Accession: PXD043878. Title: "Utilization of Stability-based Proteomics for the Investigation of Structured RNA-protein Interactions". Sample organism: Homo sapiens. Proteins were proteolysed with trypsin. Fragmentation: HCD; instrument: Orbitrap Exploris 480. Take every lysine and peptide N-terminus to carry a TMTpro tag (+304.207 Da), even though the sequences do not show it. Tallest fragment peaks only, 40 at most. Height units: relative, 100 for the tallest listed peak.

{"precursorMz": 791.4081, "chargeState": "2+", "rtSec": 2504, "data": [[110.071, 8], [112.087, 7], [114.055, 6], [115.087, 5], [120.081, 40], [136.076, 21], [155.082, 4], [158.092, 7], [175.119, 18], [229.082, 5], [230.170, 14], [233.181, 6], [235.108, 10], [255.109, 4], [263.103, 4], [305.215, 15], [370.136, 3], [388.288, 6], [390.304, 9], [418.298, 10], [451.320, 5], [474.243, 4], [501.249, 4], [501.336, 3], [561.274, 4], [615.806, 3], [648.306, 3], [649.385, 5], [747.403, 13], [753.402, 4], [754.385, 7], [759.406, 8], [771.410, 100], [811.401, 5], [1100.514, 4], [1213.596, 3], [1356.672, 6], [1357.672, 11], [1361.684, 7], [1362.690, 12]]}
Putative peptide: LMM(ox)DPLSGQNR
Conf.: toss-up
Alternative assignments: LM(ox)MDPLSGQNR (toss-up)
Positional isomers that this scan does not fully resolve.
Fragment assignments, assuming the first: 175.119 -> y1, 474.243 -> y4, 561.274 -> y5, 771.410 -> y7, 418.298 -> b1, 811.401 -> b4, 158.092 -> y1-NH3, 753.402 -> y7-H2O, 754.385 -> y7-NH3, 1100.514 -> y10-CH4SO, 747.403 -> b4-CH4SO, 390.304 -> a1, 759.406 -> precursor-CH4SO(2+), 112.087 -> imm. R-NH3, 305.215 -> cleaved tag